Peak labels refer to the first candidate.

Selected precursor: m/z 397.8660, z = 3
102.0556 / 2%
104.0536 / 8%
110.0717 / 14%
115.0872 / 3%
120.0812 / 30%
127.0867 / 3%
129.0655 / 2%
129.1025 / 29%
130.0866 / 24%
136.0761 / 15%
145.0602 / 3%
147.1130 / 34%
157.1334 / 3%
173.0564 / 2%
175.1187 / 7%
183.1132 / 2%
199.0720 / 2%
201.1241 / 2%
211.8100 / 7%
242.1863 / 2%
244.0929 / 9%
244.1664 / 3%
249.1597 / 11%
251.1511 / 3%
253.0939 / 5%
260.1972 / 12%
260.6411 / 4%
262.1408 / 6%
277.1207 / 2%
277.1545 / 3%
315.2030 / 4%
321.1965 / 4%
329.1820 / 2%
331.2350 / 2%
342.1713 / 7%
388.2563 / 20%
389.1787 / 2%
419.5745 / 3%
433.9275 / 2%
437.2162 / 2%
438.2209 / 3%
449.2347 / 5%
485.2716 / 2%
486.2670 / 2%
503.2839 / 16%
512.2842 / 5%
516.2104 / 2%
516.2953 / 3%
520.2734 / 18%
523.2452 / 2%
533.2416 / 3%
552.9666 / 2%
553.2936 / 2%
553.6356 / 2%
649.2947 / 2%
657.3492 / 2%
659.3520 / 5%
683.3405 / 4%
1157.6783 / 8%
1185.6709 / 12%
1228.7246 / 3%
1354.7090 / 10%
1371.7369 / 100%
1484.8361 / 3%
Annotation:
- 147.1130: y1
- 120.0812: immonium F
- 129.1025: y1-H2O
- 130.0866: y1-NH3
- 110.0717: immonium H
- 104.0536: immonium M
- 262.1408: y2
- 659.3520: y5
- 512.2842: y4
- 533.2416: b5
- 523.2452: b9^2
- 516.2104: b5-NH3
- 102.0556: immonium E
Putative peptide: KESGMFLHDK
Match confidence: strong, 90%
Mods: none; Explained intensity: 31%; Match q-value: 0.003; Source protein: tRNA hydroxylation protein P2 (trhP2, O32035); Protein positions: 195-204; Organism: Bacillus subtilis; Order not fixed by the main ion series: K1-M5, L7-H8

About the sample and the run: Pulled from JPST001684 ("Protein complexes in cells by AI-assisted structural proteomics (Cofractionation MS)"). Sample: Bacillus subtilis subsp. subtilis str. 168. Experimental condition: strain: 168. For digestion, trypsin was used. Recorded on Q Exactive.